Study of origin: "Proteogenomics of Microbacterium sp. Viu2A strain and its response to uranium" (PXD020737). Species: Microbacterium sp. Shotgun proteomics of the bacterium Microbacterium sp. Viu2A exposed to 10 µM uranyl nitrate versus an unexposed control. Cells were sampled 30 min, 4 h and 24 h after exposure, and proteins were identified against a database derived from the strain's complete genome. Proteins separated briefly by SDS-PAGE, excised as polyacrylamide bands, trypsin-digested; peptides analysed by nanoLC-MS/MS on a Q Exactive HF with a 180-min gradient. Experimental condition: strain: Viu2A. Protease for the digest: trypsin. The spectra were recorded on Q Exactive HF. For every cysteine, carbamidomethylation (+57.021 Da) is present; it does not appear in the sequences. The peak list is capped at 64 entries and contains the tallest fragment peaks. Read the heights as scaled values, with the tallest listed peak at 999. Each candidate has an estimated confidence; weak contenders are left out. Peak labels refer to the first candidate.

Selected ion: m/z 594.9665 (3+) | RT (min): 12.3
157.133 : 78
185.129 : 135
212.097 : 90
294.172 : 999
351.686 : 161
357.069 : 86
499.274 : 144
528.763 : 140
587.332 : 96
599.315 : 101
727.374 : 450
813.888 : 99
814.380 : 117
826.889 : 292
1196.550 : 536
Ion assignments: a2 (157.133), b2 (185.129), y6++ (294.172), y7++ (351.686), y5-NH3 (499.274), y10++ (528.763), y6 (587.332), b5 (599.315), b6 (727.374), y8-NH3 (814.380), y15-NH3++ (826.889), b10 (1196.550)
Suggested sequence: IAEREQPQEDAAGRGR
Estimated confidence: 90%
Lower-ranked matches: -
Modified residues: none; Chemical formula: C71H119N27O27; Theoretical neutral mass: 1781.8769 Da; Precursor error: +0.4 ppm; Order taken from the database: I1-A2, E3-E5, P7-E9, A11-R16